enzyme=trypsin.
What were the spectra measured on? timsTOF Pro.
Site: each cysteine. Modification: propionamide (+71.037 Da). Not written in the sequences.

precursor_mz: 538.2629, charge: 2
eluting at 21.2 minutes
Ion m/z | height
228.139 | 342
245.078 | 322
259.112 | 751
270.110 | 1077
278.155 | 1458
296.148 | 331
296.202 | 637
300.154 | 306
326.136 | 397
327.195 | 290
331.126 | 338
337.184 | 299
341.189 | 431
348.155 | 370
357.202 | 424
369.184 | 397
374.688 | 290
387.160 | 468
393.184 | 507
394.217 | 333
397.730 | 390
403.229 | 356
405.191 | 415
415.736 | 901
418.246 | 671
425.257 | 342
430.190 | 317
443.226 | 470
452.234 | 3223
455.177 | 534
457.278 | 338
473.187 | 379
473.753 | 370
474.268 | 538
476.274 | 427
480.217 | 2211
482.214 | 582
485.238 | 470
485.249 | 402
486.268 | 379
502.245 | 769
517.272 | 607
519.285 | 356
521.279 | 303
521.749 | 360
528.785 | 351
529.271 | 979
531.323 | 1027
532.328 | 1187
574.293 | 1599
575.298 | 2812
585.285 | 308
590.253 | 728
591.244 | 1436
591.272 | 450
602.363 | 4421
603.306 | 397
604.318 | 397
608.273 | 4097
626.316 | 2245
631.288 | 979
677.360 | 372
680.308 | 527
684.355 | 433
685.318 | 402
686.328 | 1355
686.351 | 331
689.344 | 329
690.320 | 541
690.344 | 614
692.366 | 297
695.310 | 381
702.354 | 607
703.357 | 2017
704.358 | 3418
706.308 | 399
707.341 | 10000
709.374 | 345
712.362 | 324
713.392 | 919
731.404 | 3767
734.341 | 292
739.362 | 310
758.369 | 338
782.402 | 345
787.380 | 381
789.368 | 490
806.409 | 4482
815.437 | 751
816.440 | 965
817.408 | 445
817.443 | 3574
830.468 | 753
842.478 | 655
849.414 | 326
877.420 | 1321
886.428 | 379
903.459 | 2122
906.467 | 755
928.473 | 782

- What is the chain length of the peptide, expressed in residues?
  It contains 10 residues.

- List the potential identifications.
  GDPVVQSDMK, 0.99

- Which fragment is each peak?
  y2+: 278.155
y3+: 393.184
y4+: 480.217
y5+: 608.273
y6+: 707.341
y7+: 806.409
y8+: 903.459
y8++: 452.234
b3+: 270.110
b4+: 369.184
y5-H2O+: 590.253
y5-NH3+: 591.244
y6-NH3+: 690.320
y8-NH3+: 886.428
y8-H2O++: 443.226
int(QSD): 331.126
int(PVVQSD): 626.316

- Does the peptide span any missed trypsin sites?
  There are none.

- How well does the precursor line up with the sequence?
  The m/z calculates to 538.2581, so the error is +9.0 ppm.

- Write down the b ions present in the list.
  b3 and b4.